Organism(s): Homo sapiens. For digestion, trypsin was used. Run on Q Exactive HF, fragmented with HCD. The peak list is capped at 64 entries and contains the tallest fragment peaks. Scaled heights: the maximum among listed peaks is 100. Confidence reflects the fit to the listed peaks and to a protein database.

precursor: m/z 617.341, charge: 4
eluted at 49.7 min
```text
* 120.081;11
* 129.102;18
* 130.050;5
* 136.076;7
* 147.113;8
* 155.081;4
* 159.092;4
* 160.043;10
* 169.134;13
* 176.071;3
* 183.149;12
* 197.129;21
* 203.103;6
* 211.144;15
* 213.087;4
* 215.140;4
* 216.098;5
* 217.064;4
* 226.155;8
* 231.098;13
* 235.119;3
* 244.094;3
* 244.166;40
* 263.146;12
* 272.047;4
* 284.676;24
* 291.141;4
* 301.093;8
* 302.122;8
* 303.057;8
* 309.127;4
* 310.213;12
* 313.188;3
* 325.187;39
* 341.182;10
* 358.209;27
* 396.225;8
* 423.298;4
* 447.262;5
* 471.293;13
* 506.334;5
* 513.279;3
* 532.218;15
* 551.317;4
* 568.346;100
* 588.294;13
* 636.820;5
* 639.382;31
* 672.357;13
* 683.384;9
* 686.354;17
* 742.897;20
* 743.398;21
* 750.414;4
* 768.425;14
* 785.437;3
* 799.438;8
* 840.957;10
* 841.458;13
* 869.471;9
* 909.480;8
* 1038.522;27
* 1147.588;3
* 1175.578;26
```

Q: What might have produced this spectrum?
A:
#1 NELRVAPEEHPVLLTEAPLNPK 99%

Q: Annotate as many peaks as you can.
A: y1-H2O = 129.102 | y1 = 147.113 | internal PV-CO = 169.134 | internal PL-CO = 183.149 | internal PV = 197.129 | internal TE-CO = 203.103 | internal PL = 211.144 | internal TE-H2O = 213.087 | internal LT = 215.140 | a2 = 216.098 | y2-H2O = 226.155 | internal TE = 231.098 | internal HP = 235.119 | b2 = 244.094 | y2 = 244.166 | y5^2 = 284.676 | internal PVL = 310.213 | internal PLN = 325.187 | y3-NH3 = 341.182 | y3 = 358.209 | internal APLN = 396.225 | internal PVLL = 423.298 | y4 = 471.293 | b4 = 513.279 | y5-NH3 = 551.317 | y5 = 568.346 | b10^2 = 588.294 | b11^2 = 636.820 | y6 = 639.382 | b6 = 683.384 | b12^2 = 686.354 | b13^2 = 742.897 | b13^2 13C = 743.398 | y7-H2O = 750.414 | y7 = 768.425 | b14^2 = 799.438 | b15-H2O^2 = 840.957 | b15-H2O^2 13C = 841.458 | y8 = 869.471 | b8 = 909.480 | b9 = 1038.522 | a10 = 1147.588 | b10 = 1175.578

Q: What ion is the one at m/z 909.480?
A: That's b8 at m/z 909.480, in other words the first 8 residues (NELRVAPE), charge 1+.

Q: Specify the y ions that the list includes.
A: y1, y2, y3, y4, y5, y6, y7 and y8.

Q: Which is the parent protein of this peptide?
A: Actin, cytoplasmic 2 (ACTG1, P63261), residues 92 to 113; the same sequence is also encoded elsewhere (other genes: 1).